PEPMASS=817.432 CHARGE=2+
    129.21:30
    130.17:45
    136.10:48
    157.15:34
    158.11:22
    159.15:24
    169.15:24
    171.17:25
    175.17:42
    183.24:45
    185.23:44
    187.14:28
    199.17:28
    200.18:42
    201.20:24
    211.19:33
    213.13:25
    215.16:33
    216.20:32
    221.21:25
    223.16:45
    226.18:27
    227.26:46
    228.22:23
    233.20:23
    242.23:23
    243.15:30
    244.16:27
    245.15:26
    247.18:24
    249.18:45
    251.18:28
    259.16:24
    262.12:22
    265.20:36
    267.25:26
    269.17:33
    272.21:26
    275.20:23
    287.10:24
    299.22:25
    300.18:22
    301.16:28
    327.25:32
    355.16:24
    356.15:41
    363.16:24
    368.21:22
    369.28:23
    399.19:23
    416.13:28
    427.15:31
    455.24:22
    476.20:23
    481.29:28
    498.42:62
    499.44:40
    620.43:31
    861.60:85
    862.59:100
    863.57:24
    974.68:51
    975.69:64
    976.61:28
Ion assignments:
mz,ion
175.17,y1 +R
498.42,y4 +PII
861.60,y7 +SYI
974.68,y8 +L
157.15,y1-H2O
481.29,y4-NH3
275.20,b2-H2O
265.20,a2
136.10,imm. Y
Candidates: {"EYTEHLSYIPIIR": "likely"}
Observed mass: 1632.849 Da

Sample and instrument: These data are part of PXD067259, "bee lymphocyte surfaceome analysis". Biological source: Apis mellifera. The study maps the cell surface proteome (surfaceome) of honey bee hemocytes to catalogue proteins that mediate immune cell interactions. Hemocytes were shaved with trypsin to release surface peptides, which were analysed by shotgun proteomics alongside transcriptomics. Recorded for this sample: material: hemocytes; extract: cell-surface tryptic shaving peptides. The digesting enzyme was trypsin. How were the spectra acquired? On Orbitrap Exploris 240, using HCD. Fragment tolerance: 0.5 m/z.